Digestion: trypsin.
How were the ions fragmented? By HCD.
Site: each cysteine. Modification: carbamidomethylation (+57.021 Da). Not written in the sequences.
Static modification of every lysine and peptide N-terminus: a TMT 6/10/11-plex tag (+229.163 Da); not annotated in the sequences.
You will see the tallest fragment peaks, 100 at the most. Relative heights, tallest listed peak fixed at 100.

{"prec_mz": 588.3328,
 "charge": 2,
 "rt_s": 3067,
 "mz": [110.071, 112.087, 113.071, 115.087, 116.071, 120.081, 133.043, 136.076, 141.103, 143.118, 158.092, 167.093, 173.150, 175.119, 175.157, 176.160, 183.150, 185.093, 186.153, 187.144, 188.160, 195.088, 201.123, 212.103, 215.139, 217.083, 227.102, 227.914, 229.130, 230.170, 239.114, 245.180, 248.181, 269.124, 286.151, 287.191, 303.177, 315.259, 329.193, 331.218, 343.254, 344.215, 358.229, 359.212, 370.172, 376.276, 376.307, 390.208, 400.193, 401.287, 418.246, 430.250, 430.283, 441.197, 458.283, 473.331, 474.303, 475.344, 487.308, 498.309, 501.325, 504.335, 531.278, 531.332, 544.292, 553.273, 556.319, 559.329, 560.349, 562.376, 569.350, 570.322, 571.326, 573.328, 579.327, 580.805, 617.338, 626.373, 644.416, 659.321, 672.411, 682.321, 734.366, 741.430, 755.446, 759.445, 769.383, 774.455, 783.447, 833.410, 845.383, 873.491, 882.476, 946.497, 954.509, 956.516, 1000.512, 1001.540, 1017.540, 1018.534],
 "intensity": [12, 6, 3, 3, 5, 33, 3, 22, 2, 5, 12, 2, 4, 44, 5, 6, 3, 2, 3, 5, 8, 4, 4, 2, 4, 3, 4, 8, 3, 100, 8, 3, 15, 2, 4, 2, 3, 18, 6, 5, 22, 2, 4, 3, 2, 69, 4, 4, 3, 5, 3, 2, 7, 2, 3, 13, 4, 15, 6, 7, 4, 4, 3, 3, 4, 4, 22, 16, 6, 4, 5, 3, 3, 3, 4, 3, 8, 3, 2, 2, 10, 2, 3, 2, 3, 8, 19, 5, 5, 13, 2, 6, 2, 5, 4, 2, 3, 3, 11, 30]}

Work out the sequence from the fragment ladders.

The precursor ion (m/z 588.3328, charge 2+) has a neutral mass of 1174.651 Da.

We read the y series from the C-terminus, starting from water plus a proton (19.018):
y1 175.119: +156.101 = R
y2 303.177: +128.058 = Q
y? 617.338: +314.161 = a gap, not read here
y? 833.410: +216.072 = a gap that fits D + T, or E + S (order open)
Between the last y ion and the whole peptide (MH+): 342.25 = L/I with the terminal +229.16

The b series goes from the N-terminus, and its starting value is a proton (1.007):
b1 343.254: +342.247 = L/I with the terminal +229.16
b2 430.283: +87.029 = S
b3 559.329: +129.046 = E
b4 672.411: +113.082 = L/I
b5 759.445: +87.034 = S
b6 873.491: +114.046 = N
b7 1001.540: +128.049 = Q
MH+ - H2O - last b ion: 156.11 = R

Calculated mass 1174.651 Da; matched peptide LSELSNQR. The steps do not tell L from I, so the letters chosen there are not shown by the ladders.

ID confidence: firm
Identified fragments: y1 = 175.119, y2 = 303.177, y5 = 617.338, y7 = 833.410, b1 = 343.254, b2 = 430.283, b3 = 559.329, b4 = 672.411, b5 = 759.445, b6 = 873.491, b7 = 1001.540, y1-NH3 = 158.092, y2-NH3 = 286.151, y3-NH3 = 400.193, b5-H2O = 741.430, a1 = 315.259, a3 = 531.332, a4 = 644.416, precursor-H2O(2+) = 579.327, imm R-NH3 = 112.087, tag ion = 230.170